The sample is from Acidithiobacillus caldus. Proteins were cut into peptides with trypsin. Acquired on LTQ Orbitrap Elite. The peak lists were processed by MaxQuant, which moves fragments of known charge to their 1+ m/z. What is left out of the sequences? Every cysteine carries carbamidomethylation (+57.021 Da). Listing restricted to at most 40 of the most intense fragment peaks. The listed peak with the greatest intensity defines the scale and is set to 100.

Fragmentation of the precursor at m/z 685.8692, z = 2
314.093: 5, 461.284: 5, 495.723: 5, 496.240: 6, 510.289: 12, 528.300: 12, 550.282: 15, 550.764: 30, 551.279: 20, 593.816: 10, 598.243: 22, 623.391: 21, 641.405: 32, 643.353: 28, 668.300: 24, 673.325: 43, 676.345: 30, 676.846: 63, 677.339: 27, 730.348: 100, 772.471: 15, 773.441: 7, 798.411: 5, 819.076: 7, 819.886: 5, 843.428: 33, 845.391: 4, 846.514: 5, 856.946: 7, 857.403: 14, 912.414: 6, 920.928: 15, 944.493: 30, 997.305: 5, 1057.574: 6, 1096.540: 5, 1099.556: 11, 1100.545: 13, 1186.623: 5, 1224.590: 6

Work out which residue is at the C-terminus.
Lysine, K.

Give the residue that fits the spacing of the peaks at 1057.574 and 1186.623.
Measured gap 129.049 versus residue mass 129.043: a match to glutamate (E).

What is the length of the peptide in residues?
12 residues.

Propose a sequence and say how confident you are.
IAELTLGPDWQK
P(correct): 99%

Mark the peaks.
- y5, 673.325
- y6, 730.348
- y7, 843.428
- y8, 944.493
- y9, 1057.574
- y10, 1186.623
- y10++, 593.816
- b5, 528.300
- b6, 641.405
- b10, 1096.540
- b11, 1224.590
- b5-H2O, 510.289
- b6-H2O, 623.391
- precursor-H2O++, 676.846
- precursor-NH3++, 677.339

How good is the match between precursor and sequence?
Calculated m/z 685.8694 implies an error of -0.2 ppm.

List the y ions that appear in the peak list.
y5, y6, y7, y8, y9 and y10.

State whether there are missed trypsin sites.
None present.